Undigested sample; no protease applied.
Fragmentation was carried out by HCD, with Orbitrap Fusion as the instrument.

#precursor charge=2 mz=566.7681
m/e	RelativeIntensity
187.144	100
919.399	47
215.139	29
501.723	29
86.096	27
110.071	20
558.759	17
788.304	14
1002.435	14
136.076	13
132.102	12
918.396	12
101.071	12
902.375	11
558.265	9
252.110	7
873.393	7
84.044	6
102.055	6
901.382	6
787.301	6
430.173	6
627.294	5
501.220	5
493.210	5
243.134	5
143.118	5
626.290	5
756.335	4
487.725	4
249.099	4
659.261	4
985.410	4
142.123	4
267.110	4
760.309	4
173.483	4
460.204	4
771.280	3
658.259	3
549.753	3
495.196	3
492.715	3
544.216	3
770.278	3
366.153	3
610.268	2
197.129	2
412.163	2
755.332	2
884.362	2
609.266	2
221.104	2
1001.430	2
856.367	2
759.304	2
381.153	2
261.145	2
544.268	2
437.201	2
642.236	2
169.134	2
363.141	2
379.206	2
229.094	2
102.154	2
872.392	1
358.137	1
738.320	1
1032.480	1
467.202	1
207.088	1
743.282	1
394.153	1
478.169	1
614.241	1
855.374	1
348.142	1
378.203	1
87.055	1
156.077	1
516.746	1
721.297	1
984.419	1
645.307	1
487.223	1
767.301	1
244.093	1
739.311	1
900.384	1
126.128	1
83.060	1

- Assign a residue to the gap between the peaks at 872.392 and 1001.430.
  The gap comes to 129.038. The residue that fits is glutamate (E), residue mass 129.043.

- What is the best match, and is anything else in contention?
  TLYEHNNEL
Confidence: confident

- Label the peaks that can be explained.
  132.102 (y1 +L) | 261.145 (y2 +E) | 626.290 (y5 +HNN) | 755.332 (y6 +E) | 918.396 (y7 +Y) | 215.139 (b2 +TL) | 378.203 (b3 +Y) | 872.392 (b7) | 1001.430 (b8 +E) | 501.220 (b8 2+) | 243.134 (y2-H2O) | 609.266 (y5-NH3) | 900.384 (y7-H2O) | 197.129 (b2-H2O) | 187.144 (a2) | 229.094 (int. NN) | 244.093 (int. NE) | 249.099 (int. EH-H2O) | 252.110 (int. HN) | 267.110 (int. EH) | 358.137 (int. NNE) | 363.141 (int. EHN-H2O) | 366.153 (int. HNN) | 381.153 (int. EHN) | 412.163 (int. YEH-H2O) | 430.173 (int. YEH) | 495.196 (int. EHNN) | 544.216 (int. YEHN) | 84.044 (immonium E-H2O) | 86.096 (immonium L/I) | 87.055 (immonium N) | 102.055 (immonium E) | 110.071 (immonium H) | 136.076 (immonium Y)

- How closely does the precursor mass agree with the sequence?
  That is an error of +1.8 ppm, since the calculated m/z is 566.7671.

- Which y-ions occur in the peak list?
  y1, y2, y5, y6 and y7.

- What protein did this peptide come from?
  Aladin (AAAS, Q9NRG9), residues 17 to 25.